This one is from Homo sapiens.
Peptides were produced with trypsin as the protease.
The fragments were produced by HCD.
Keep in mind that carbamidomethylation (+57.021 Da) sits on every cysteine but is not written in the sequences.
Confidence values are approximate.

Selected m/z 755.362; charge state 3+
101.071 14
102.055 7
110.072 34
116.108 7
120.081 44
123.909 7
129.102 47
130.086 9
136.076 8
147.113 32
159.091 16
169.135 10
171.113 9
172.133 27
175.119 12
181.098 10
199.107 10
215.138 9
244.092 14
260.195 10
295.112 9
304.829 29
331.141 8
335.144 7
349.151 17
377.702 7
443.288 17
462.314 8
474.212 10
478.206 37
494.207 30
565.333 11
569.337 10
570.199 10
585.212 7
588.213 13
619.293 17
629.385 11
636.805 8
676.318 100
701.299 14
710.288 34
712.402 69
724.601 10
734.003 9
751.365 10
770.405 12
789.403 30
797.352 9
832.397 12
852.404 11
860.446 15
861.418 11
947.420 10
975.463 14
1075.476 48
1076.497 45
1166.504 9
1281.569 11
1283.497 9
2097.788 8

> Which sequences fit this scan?
[+43.0058]-NHPEPTLDQLTDALGGNLCR
Estimated confidence: high
Alternative assignments: none close

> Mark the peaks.
101.07 immonium Q, 102.06 immonium E, 110.07 immonium H, 175.12 y1, 295.11 b2, 335.14 y2, 474.21 b8^2, 619.29 y5, 636.81 b11-NH3^2, 676.32 y6, 701.30 b6-H2O, 789.40 y7, 832.40 b7, 860.45 y8, 947.42 b8, 975.46 y9, 1075.48 b9, 1076.50 y10